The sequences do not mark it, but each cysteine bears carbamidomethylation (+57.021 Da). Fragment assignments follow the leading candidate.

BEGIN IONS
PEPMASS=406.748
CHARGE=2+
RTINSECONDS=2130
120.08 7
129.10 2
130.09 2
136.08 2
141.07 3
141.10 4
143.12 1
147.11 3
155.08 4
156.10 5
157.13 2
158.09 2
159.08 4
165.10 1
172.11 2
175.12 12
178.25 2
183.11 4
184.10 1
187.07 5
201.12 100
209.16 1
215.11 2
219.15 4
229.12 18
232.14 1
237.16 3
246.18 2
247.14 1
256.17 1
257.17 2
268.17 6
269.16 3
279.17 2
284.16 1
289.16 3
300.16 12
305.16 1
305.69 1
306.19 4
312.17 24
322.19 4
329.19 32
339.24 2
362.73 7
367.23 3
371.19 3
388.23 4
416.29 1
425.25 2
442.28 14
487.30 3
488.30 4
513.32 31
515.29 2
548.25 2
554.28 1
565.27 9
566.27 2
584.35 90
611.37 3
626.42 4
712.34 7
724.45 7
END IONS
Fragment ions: 147.11 = y1 +K, 246.18 = y2 +V, 416.29 = y4 +GI, 257.17 = y5++ +P, 626.42 = y6 +L, 187.07 = b2 +GE, 300.16 = b3 +L, 129.10 = y1-H2O, 130.09 = y1-NH3, 159.08 = a2
Ranked matches:
- GELPGIVK	very likely
PTMs: none; Molecular formula: C37H65N9O11; Explained intensity: 7%; Bonds covered: 5 of 7; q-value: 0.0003; Source protein: Small ribosomal subunit protein uS14 (rpsZ, Q2RFR0); Organism: Moorella thermoacetica; Precursor neutral mass: 811.481 Da
Probably mixed in: DIAAIPGR (2+, m/z 406.73): 175.12 = y1, 229.12 = b2, 232.14 = y2, 329.19 = y3, 371.19 = b4, 442.28 = y4, 513.32 = y5, 584.35 = y6

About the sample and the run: Biological source: Moorella thermoacetica ATCC 39073. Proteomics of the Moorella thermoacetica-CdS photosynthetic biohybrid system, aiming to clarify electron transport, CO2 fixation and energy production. Sample details: strain: ATCC 39073. Enzyme: trypsin. Instrument: Orbitrap Fusion Lumos; fragmentation: HCD.